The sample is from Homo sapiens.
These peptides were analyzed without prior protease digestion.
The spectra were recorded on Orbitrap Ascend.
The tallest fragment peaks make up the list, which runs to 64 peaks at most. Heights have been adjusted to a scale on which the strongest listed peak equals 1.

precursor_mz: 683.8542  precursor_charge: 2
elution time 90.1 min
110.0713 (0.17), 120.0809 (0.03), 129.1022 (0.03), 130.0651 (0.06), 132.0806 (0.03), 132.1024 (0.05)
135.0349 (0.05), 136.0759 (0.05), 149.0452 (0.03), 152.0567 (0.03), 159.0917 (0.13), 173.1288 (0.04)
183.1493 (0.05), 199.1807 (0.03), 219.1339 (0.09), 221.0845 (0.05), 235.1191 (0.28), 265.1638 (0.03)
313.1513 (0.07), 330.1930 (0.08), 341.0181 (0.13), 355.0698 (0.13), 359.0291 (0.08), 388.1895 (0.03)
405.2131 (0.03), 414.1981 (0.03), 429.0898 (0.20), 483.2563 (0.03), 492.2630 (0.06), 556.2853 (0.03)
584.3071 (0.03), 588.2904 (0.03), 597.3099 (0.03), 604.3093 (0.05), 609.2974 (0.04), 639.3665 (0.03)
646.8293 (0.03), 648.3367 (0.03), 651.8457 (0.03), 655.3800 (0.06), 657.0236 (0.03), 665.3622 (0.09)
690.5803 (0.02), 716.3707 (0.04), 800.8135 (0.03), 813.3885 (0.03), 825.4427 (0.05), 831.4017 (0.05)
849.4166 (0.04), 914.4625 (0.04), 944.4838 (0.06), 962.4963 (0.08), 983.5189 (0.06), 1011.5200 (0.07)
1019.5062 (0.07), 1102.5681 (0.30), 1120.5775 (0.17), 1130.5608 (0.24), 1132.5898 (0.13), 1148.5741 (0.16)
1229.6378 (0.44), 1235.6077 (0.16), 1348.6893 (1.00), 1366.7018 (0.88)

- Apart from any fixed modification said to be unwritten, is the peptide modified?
  Nope.

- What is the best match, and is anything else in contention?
  HPLEEKDLWSL
Posterior probability: 99%
Other candidates: none

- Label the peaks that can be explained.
  imm H 110.07
y1 132.10
imm W 159.09
y2 219.13
b2 235.12
b3-H2O 330.19
y3 405.21
b10-H2O 2+ 609.30
b6-H2O 716.37
b7-H2O 831.40
b7 849.42
b8-H2O 944.48
b8 962.50
y8 1019.51
a9 1120.58
b9-H2O 1130.56
y9 1132.59
b9 1148.57
y10 1229.64
b10 1235.61
parent 1366.70

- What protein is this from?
  ATP-binding cassette sub-family C member 3 (ABCC3, O15438), residues 233 to 243.